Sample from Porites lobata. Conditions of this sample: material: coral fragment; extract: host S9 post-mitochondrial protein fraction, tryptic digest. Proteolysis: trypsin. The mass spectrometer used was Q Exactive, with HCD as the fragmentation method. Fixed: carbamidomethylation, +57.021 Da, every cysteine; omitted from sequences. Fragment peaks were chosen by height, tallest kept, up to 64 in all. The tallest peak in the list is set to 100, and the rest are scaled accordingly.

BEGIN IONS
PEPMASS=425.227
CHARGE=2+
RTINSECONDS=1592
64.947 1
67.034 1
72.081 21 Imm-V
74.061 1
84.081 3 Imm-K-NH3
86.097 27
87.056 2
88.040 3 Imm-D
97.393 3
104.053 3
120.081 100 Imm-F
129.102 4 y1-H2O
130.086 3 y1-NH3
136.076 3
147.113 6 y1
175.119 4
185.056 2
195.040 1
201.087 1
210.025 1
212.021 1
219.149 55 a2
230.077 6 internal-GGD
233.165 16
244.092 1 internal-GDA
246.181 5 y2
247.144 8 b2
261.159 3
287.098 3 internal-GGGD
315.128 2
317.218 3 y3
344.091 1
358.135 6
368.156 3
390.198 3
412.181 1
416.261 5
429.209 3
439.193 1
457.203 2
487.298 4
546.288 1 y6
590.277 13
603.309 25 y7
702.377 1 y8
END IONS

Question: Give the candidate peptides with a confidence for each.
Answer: FVGGGDAVK
Estimated probability: 0.99

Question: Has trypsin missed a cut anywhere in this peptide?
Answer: It has none.

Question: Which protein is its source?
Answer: Glutaredoxin domain-containing protein (PLOB_00006825, A0ABN8QMB7), residues 78 to 86.

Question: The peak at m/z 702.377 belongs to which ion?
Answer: What appears at m/z 702.377 is y8, namely the last 8 residues (VGGGDAVK), charge 1+.